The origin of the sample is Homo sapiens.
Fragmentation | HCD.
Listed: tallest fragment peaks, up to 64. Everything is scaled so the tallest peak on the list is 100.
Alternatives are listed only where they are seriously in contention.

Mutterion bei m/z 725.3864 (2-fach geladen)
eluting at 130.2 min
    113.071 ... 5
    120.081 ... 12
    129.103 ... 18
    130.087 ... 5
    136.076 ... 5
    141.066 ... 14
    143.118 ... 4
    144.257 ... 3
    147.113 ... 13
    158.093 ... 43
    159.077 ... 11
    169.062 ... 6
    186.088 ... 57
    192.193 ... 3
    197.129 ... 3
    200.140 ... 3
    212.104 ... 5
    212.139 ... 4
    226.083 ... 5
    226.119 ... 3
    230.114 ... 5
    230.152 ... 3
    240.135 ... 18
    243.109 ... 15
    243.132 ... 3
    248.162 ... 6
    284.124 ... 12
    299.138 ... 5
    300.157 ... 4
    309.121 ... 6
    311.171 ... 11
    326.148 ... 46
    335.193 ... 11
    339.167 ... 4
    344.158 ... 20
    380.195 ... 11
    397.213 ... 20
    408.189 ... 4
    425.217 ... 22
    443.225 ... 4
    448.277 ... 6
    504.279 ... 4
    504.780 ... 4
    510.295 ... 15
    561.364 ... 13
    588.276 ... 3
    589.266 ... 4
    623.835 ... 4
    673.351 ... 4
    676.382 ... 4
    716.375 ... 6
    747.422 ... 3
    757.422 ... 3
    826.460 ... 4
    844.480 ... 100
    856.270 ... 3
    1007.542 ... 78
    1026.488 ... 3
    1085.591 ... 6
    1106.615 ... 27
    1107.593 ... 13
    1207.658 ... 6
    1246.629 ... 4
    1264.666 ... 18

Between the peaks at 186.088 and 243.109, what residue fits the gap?
The spacing of 57.021 matches glycine (G), whose residue mass is 57.021.

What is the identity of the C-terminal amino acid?
Lysine (K).

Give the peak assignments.
147.11,y1
248.16,y2
335.19,y3
448.28,y4
561.36,y5
676.38,y6
747.42,y7
844.48,y8
1007.54,y9
504.28,y9 2+
1106.62,y10
1207.66,y11
1264.67,y12
186.09,b2
243.11,b3
344.16,b4
443.23,b5
129.10,y1-H2O
130.09,y1-NH3
230.15,y2-H2O
826.46,y8-H2O
623.84,y12-H2O 2+
169.06,b2-NH3
226.08,b3-NH3
326.15,b4-H2O
425.22,b5-H2O
588.28,b6-H2O
589.27,b6-NH3
158.09,a2
716.38,precursor-H2O 2+
141.07,int(GT-H2O)
159.08,int(GT)
212.10,int(AGT-H2O)
230.11,int(AGT)
284.12,int(PAD)
300.16,int(ADL)
510.30,int(PADLL)
136.08,imm(Y)
504.78,y9 2+ iso1

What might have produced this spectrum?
{"NAGTVYPADLLSTK": "99%"}

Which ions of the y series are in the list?
y1, y2, y3, y4, y5, y6, y7, y8, y9, y10, y11 and y12.

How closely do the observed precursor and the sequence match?
Compared with the calculated m/z (725.3828), the error amounts to +4.9 ppm.